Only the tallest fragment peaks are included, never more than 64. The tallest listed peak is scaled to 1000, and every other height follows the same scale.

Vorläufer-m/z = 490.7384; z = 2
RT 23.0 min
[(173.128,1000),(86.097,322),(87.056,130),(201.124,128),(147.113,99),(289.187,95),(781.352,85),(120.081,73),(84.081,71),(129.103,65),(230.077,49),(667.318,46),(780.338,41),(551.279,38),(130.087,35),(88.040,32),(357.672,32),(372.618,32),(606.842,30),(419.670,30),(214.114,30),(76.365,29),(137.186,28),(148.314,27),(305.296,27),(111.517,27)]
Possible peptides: {"SLNDFDAAK": "99%"}
Chemical formula: C42H65N11O16 | Theoretical neutral mass: 979.4611 Da | Precursor mass error: +1.2 ppm | Cleavages seen: 4 of 8 | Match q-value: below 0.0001 | Observed mass: 979.462 Da | Residues whose order the peaks leave open: S1-L2, N3-D4, F5-D6
Peaks accounted for:
84.081	K-17 immonium
86.097	L/I immonium
87.056	N immonium
88.040	D immonium
120.081	F immonium
129.103	y1-18
130.087	y1-17
147.113	y1
173.128	a2
201.124	b2
230.077	ND internal
289.187	y3
551.279	y5
780.338	y7

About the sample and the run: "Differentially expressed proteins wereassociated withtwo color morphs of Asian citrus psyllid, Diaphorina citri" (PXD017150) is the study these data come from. Sample origin: Diaphorina citri. The study compares protein profiles of blue and non-blue (gray and yellow) color morphs of the Asian citrus psyllid, which differ in flight capacity and in how efficiently they transmit the Huanglongbing-associated bacterium. It also asks how infection with that bacterium changes the abundance of immunity-related proteins in each morph. Digestion of the proteins employed trypsin. These spectra were measured on Q Exactive.